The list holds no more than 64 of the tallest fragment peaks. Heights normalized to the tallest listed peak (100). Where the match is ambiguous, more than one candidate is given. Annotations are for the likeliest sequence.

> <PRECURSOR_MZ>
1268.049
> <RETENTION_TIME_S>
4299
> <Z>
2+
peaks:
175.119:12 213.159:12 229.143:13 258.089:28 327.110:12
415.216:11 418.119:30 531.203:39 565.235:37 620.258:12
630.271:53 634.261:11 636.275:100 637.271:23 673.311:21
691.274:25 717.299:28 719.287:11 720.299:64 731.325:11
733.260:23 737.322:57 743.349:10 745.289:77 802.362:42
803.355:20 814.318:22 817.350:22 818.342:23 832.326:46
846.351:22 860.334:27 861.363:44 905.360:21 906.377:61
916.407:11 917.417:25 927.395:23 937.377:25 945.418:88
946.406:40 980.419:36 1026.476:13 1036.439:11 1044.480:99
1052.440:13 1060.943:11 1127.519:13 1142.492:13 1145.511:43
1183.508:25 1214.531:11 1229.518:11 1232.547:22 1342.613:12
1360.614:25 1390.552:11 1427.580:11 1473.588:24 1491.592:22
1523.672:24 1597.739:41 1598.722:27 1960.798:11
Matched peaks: none made
Candidates: no reliable match
Neutral mass: 2534.083 Da

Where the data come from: Species of origin: Nasonia vitripennis. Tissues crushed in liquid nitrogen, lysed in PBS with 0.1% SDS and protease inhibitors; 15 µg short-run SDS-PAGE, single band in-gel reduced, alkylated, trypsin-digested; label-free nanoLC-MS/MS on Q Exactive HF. Digestion of the proteins employed trypsin. Mass spectrometer used: Q Exactive HF.